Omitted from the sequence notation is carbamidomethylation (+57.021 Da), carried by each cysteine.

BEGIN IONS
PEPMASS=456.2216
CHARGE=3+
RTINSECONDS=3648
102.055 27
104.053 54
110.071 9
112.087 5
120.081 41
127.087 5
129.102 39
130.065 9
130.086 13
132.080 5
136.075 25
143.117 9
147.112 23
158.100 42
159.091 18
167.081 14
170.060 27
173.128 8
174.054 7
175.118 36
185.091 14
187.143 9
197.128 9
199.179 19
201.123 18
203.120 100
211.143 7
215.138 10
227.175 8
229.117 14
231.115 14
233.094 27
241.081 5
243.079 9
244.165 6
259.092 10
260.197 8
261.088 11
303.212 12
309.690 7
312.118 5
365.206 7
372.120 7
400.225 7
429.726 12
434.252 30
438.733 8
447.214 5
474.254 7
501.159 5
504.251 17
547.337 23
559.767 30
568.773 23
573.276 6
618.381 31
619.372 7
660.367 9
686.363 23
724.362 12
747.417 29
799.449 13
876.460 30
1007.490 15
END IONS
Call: MVEMEEAIMKR, 99%
Chemical formula: C56H99N15O18S3 | Precursor mass error: -1.8 ppm | Explained intensity: 55% | Backbone bonds with an ion: 9 of 10 | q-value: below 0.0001
Fragment ions: 102.055 [E immonium], 104.053 [M immonium], 112.087 [R-NH3 immonium], 175.118 [y1], 201.123 [internal-VE-CO], 203.120 [a2], 229.117 [internal-VE], 231.115 [b2], 233.094 [internal-EM-CO], 241.081 [internal-EE-H2O], 243.079 [internal-EM-H2O], 259.092 [internal-EE], 261.088 [internal-EM], 303.212 [y2], 309.690 [y5^2+], 365.206 [y6-H2O^2+], 429.726 [y7-H2O^2+], 434.252 [y3], 438.733 [y7^2+], 504.251 [y8^2+], 547.337 [y4], 559.767 [y9-H2O^2+], 568.773 [y9^2+], 618.381 [y5], 747.417 [y6], 876.460 [y7], 1007.490 [y8]

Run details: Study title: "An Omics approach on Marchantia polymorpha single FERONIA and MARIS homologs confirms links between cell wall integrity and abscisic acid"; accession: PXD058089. Sample organism: Marchantia polymorpha. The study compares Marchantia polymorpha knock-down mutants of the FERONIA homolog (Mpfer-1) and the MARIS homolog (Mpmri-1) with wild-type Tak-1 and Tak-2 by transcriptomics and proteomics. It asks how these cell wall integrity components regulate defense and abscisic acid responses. Sample conditions: run type: fraction series; material: thallus with rhizoids; pooled conditions: Tak-1, Tak-2, Mpfer-1, Mpmri-1; extract: strong cation exchange fractionation; fraction: SCX fraction 8. enzyme=trypsin. Instrument used: Q Exactive Plus. Fragmentation used: HCD.